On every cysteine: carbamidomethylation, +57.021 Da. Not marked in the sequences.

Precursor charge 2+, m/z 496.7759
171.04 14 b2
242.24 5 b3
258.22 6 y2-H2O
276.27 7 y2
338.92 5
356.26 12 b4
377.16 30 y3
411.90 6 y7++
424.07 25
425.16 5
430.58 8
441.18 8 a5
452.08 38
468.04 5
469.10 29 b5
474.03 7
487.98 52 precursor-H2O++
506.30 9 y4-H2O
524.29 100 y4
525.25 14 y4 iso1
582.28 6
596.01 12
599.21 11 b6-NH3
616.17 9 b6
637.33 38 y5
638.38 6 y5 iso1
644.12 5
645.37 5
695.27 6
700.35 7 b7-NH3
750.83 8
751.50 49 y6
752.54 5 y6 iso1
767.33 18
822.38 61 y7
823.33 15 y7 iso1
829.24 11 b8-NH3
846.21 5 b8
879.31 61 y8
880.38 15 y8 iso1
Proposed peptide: LGANIFTEK - high, 99%
Modifications: none; Molecular formula: C45H73N11O14; Calculated mass: 991.5338 Da; Mass error: +3.4 ppm; Bond coverage: 8 of 8; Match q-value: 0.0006; Order taken from the database: none

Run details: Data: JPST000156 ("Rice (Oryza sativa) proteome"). Material from Oryza sativa was analysed. Digestion: trypsin. Source instrument: LTQ Orbitrap. The fragment scans are low resolution (about ±0.5 m/z).